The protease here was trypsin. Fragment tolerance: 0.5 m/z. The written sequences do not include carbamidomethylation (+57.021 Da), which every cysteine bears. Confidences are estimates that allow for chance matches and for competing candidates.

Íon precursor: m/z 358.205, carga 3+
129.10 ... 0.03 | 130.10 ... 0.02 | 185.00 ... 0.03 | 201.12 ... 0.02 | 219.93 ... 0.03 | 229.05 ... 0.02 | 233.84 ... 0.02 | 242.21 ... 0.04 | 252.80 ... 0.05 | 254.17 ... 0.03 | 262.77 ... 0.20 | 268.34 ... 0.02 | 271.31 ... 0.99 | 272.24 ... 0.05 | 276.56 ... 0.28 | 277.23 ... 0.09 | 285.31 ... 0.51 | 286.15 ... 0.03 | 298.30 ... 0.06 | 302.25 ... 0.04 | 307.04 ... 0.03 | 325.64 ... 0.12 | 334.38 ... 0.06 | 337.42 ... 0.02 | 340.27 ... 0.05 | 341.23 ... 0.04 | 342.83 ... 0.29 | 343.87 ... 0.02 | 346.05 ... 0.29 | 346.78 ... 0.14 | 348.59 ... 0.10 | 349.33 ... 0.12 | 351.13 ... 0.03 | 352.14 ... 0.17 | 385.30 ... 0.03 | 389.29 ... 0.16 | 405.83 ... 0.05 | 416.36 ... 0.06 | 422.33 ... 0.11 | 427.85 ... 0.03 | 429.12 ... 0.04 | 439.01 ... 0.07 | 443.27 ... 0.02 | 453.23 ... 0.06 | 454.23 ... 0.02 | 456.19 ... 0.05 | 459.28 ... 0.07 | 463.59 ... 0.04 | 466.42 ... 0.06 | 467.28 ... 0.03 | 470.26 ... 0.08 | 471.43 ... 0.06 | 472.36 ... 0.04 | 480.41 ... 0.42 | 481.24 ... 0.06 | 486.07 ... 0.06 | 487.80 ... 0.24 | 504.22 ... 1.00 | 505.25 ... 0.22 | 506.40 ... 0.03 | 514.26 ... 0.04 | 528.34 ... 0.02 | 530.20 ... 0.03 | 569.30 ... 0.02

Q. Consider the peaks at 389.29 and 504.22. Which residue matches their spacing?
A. The separation is 114.93, consistent with aspartate (D) at residue mass 115.03.

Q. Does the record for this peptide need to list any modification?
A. None to report.

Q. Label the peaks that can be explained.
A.
242.21	b2
285.31	b5++
342.83	b6++
389.29	y3
470.26	b4
480.41	y8++
504.22	y4
505.25	y4 isotope
569.30	b5

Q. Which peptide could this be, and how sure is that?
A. IKNNVDLEK [high]

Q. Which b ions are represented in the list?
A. b2, b4, b5 and b6.

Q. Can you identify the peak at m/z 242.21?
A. It is b2 at m/z 242.21: the first 2 residues (IK), charge 1+.